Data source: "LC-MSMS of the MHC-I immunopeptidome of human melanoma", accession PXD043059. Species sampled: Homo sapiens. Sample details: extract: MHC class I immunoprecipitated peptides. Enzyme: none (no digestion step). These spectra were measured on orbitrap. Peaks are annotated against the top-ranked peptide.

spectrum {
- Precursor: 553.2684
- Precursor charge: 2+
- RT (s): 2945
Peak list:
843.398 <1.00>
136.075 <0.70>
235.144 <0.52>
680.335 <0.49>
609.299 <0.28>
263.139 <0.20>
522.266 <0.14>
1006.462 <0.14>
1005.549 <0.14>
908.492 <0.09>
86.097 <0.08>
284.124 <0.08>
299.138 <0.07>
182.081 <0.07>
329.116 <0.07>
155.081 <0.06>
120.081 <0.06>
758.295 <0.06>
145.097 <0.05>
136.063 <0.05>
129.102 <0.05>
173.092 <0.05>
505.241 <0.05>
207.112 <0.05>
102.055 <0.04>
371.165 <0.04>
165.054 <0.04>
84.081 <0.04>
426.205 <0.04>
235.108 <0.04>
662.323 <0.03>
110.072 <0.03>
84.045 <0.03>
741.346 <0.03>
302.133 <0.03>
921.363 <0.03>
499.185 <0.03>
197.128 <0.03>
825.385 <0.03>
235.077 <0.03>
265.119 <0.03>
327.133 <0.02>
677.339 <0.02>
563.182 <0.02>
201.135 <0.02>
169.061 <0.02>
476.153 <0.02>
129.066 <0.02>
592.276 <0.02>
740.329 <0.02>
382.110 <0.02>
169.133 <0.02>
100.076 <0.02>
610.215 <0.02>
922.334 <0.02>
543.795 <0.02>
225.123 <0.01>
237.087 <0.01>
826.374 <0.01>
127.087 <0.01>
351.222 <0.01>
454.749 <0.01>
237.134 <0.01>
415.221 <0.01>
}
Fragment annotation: 136.075 -> Y immonium | 182.081 -> y1 | 207.112 -> YA-CO internal | 235.108 -> YA internal | 235.144 -> a2 | 263.139 -> b2 | 299.138 -> YY-CO internal | 327.133 -> YY internal | 426.205 -> b3 | 505.241 -> y4-NH3 | 522.266 -> y4 | 592.276 -> y5-NH3 | 609.299 -> y5 | 662.323 -> y6-H2O | 680.335 -> y6 | 825.385 -> y7-H2O | 826.374 -> y7-NH3 | 843.398 -> y7 | 1006.462 -> y8
Peptide candidates:
1. VYYASPRSY | high, 99%
Mods: none | Theoretical neutral mass: 1104.5240 Da | Error: -1.6 ppm | Explained intensity: 71% | Bond coverage: 6 of 8 | Protein: Cyclic AMP-dependent transcription factor ATF-6 alpha (ATF6, P18850) | Residues: 544-552 | Stretches of unproven order: P6-S8